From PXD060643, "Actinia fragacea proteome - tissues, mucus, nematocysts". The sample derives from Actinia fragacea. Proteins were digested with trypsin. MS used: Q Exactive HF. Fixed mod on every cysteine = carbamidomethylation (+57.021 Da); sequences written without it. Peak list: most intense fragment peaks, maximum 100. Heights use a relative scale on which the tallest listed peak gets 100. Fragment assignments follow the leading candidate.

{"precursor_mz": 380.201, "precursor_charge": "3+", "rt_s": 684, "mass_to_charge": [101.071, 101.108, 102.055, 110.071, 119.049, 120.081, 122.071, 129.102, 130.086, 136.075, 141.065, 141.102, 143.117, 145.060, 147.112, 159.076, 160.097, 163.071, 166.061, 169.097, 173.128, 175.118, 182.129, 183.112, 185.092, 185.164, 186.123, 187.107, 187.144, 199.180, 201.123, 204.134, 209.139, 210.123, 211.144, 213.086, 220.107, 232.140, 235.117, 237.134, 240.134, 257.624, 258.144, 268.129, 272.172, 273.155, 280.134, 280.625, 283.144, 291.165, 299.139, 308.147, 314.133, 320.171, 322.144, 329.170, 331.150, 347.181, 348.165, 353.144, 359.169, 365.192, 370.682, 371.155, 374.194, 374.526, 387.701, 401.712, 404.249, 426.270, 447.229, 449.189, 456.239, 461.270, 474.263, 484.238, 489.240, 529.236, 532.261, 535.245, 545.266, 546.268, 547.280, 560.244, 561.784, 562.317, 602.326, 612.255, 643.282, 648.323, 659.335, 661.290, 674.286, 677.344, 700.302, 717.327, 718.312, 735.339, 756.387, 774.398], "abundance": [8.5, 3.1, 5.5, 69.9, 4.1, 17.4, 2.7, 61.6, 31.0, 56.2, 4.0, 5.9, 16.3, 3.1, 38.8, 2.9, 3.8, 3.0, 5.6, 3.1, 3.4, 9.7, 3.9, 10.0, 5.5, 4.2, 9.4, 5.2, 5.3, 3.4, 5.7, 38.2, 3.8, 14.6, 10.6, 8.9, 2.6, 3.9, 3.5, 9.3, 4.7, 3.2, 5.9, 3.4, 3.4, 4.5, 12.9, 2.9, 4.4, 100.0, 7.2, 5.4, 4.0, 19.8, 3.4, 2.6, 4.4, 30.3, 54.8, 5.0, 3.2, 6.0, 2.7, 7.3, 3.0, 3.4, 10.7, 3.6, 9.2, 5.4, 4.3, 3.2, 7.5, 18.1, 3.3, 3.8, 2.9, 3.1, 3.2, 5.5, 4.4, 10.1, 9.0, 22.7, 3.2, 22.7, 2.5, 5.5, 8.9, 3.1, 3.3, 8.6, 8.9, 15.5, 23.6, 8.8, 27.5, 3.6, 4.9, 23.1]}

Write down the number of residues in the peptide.
Residues: 11.

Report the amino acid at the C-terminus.
Lysine, i.e. K.

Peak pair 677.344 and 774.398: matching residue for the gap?
Gap: 97.054 | Match: proline (P) | Residue mass: 97.053

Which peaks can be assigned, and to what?
y3 at 291.165, Imm-H at 110.071, y1-H2O at 129.102, b3-NH3 at 348.165, y1 at 147.112, y2 at 204.134, y1-NH3 at 130.086, b3-H2O at 347.181, b7-NH3 at 718.312, y8 at 774.398, y6 at 562.317, b5-NH3 at 560.244, y5 at 461.270, y7 at 677.344, b2-H2O at 210.123, b5-H2O++ at 280.134, y8++ at 387.701, internal IS-H2O at 183.112, y2-H2O at 186.123, internal VH at 237.134, y4 at 404.249, internal PD at 213.086, b7-H2O at 717.327, b6-NH3 at 661.290, a1 at 101.071, internal PDTG at 371.155, b3 at 365.192, internal GIS at 258.144, internal IS at 201.123, internal PD-CO at 185.092, y2-NH3 at 187.107, y8-H2O at 756.387, internal GIS-H2O at 240.134, y3-H2O at 273.155, b6-NH3++ at 331.150, y9-H2O++ at 447.229, internal PDT at 314.133, internal TG-H2O at 141.065, internal PDTGI at 484.238, internal VH-CO at 209.139, b7 at 735.339, internal HP at 235.117, prec-NH3+++ at 374.526, internal IS-CO at 173.128, y7-H2O at 659.335, b7-H2O++ at 359.169, internal SG at 145.060, Imm-K at 101.108, prec-H2O+++ at 374.194, b5-NH3++ at 280.625, internal TG at 159.076

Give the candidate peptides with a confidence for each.
* QVHPDTGISGK, 99%